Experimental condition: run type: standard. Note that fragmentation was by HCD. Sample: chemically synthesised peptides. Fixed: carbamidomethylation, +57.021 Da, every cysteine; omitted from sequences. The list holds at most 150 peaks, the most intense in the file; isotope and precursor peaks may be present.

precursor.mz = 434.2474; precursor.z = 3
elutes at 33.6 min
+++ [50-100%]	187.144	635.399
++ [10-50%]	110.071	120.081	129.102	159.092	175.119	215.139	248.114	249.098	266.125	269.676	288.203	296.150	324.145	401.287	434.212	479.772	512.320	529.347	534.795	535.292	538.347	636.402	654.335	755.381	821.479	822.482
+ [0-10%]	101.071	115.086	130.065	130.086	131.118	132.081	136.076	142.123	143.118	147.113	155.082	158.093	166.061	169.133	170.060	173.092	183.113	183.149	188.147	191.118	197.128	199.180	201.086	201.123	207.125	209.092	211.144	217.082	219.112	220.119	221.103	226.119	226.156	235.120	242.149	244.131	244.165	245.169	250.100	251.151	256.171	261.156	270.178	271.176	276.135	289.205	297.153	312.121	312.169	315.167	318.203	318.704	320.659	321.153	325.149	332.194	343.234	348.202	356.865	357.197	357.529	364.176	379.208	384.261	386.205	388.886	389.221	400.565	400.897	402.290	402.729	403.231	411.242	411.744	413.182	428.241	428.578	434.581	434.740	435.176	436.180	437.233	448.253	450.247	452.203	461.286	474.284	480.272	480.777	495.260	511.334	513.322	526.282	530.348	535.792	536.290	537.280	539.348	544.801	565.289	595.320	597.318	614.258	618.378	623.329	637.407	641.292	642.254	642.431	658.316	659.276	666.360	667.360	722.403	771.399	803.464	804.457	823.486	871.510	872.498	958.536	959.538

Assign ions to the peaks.
101.07 = imm Q, 110.07 = imm H, 158.09 = y1-NH3, 159.09 = imm W, 175.12 = y1, 187.14 = a2, 188.15 = a2 M+1, 197.13 = b2-H2O, 207.13 = internal PH-CO, 215.14 = b2, 235.12 = internal PH, 242.15 = internal LQ, 251.15 = internal HI, 266.13 = internal QH, 269.68 = y4^2+, 270.18 = y4^2+ M+1, 271.18 = y2-NH3, 288.20 = y2, 289.21 = y2 M+1, 296.15 = internal HW-CO, 297.15 = internal HW-CO M+1, 318.20 = y5^2+, 318.70 = y5^2+ M+1, 324.15 = internal HW, 325.15 = internal HW M+1, 348.20 = internal PHI, 379.21 = internal LQH, 384.26 = y3-NH3, 400.57 = y9^3+, 400.90 = y9^3+ M+1, 401.29 = y3, 402.29 = y3 M+1, 402.73 = y6-NH3^2+, 403.23 = y6-NH3^2+ M+1, 411.24 = y6^2+, 411.74 = y6^2+ M+1, 428.24 = precursor-H2O^3+, 428.58 = precursor-H2O^3+ M+1, 452.20 = internal QHW, 461.29 = internal PHIL, 479.77 = y7^2+, 480.27 = y7^2+ M+1, 480.78 = y7^2+ M+2, 535.29 = y8-NH3^2+, 535.79 = y8-NH3^2+ M+1, 536.29 = y8-NH3^2+ M+2, 538.35 = y4, 539.35 = y4 M+1, 565.29 = internal LQHW, 618.38 = y5-NH3, 635.40 = y5, 636.40 = y5 M+1, 637.41 = y5 M+2, 821.48 = y6, 822.48 = y6 M+1, 823.49 = y6 M+2, 958.54 = y7, 959.54 = y7 M+1

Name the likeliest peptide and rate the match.
TLQHWPHILR (prob. 99%)